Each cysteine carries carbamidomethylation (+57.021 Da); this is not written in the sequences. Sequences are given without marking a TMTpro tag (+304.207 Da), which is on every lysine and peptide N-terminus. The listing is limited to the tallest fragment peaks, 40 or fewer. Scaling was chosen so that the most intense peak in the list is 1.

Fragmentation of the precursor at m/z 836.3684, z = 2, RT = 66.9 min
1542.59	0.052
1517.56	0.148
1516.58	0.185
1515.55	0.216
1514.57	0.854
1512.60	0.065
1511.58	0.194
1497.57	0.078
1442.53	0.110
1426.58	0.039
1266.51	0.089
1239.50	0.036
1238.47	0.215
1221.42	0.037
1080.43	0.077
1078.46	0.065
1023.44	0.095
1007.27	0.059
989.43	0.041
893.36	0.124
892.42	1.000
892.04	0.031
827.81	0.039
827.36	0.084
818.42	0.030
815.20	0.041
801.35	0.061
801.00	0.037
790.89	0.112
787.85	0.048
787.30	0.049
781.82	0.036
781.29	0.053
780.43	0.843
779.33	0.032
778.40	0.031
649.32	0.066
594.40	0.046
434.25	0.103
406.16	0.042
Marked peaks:
| m/z | ion |
|---|---|
| 892.42 | y7 |
| 780.43 | b4 |
| 1238.47 | y10 |
| 893.36 | y7 isotope |
| 434.25 | b1 |
| 1023.44 | b6 |
| 1266.51 | b8 |
| 827.36 | precursor-H2O++ |
| 1497.57 | b10 |
| 1080.43 | b7 |
| 649.32 | y5 |
| 1078.46 | y9 |
| 1007.27 | y8 |
| 781.29 | b4 isotope |
| 594.40 | b2 |
| 406.16 | y3 |
| 989.43 | y8-H2O |
| 1426.58 | b9 |
| 1221.42 | y10-NH3 |
| 1239.50 | y10 isotope |
| 818.42 | y6-NH3 |
Likeliest peptide: ECADGWGWCAR
Assignment confidence: 99%
Modifications: only the fixed ones; Elemental formula: C65[13C]7H103N19[15N]2O21S2; Calculated monoisotopic mass: 1670.7254 Da; Mass error: -1.9 ppm; Bond coverage: 9 of 10; Protein match: Serine phosphatase RsbU, regulator of sigma subunit (KY5_4230, A0A291QCE5)

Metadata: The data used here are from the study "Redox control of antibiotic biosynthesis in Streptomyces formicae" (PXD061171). The sample originates from Streptomyces formicae. Recorded for this sample: material: whole-cell biomass; medium: SFM agar; time: 5 days growth. The protein sample was treated with trypsin for digestion. Data were collected with CID fragmentation on Orbitrap Eclipse. Fragment tolerance: 0.5 m/z.